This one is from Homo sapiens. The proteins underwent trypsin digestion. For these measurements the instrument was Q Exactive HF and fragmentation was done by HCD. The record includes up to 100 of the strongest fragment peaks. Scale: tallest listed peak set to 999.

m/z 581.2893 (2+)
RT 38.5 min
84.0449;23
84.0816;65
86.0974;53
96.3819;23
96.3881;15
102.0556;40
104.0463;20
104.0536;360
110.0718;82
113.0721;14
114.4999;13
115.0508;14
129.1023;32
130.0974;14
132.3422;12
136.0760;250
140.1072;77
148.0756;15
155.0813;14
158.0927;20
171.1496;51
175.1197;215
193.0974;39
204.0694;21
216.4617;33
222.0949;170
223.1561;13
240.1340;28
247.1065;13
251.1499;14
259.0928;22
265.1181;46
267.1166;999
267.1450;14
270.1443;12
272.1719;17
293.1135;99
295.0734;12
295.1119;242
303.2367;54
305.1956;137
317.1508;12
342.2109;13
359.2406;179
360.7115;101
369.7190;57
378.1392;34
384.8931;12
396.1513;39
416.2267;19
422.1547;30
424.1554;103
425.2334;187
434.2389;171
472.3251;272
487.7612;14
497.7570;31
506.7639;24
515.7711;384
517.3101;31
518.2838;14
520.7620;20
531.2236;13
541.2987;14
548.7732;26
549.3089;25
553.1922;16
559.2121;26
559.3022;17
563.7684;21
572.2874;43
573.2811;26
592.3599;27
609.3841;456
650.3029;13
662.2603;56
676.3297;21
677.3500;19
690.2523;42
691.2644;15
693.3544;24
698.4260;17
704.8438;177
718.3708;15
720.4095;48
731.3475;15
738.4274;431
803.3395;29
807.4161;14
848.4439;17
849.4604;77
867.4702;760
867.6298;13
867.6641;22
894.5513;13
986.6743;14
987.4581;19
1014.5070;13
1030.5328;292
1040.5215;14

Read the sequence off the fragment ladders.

From precursor m/z 581.2893 and charge 2+, the neutral mass comes to 1160.564 Da.

The y series goes from the C-terminus, and its starting value is water plus a proton (19.018):
y1 175.1197: +156.1019 = R
y? 359.2406: +184.1209 = a gap that fits A + L/I (order open)
y? 472.3251: +113.0845 = L/I
y? 609.3841: +137.0590 = H
y? 738.4274: +129.0433 = E
y? 867.4702: +129.0428 = E
y? 1030.5328: +163.0626 = Y
From: last y ion; to: whole peptide (MH+); difference: 131.04 = M

b ladder, starting at 1.007 for a proton, read from the N-terminus:
b2 295.1119: +294.1046 = a gap that fits F + M(+15.99), or M + Y (order open)
b3 424.1554: +129.0435 = E
b4 553.1922: +129.0368 = E
b5 690.2523: +137.0601 = H
b6 803.3395: +113.0872 = L/I
b? 987.4581: +184.1186 = a gap that fits A + L/I (order open)
From the last b ion up to MH+ less water: 156.10 = R

From these steps alone: MYEEHL[gap 184.1186]R. Any L could be I.

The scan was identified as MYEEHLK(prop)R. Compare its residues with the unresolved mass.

K(prop) accounts for the 184.1186 gap (calc. 184.121).
Calculated mass 1160.565 Da; observed 1160.564 Da.

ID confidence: highly likely
Explained peaks:
267.1166: a2
867.4702: y6
609.3841: y4
738.4274: y5
515.7711: y7(2+)
104.0536: immonium M
1030.5328: y7
472.3251: y3
136.0760: immonium Y
295.1119: b2
175.1197: y1
425.2334: y6-H2O(2+)
359.2406: y2
434.2389: y6(2+)
305.1956: y4(2+)
424.1554: b3
360.7115: y5-H2O(2+)
293.1135: internal YE
110.0718: immonium H
849.4604: y6-H2O
369.7190: y5(2+)
662.2603: a5
86.0974: immonium L/I
720.4095: y5-H2O
265.1181: internal YE-CO
572.2874: precursor-H2O(2+)
690.2523: b5
102.0556: immonium E
396.1513: internal EEH
378.1392: internal EEH-H2O
422.1547: internal YEE
803.3395: b6
592.3599: y4-NH3
559.2121: internal YEEH
506.7639: y7-H2O(2+)
84.0449: immonium E-H2O
259.0928: internal EE
158.0927: y1-NH3
987.4581: b7
553.1922: b4
251.1499: internal HL
342.2109: y2-NH3
223.1561: internal HL-CO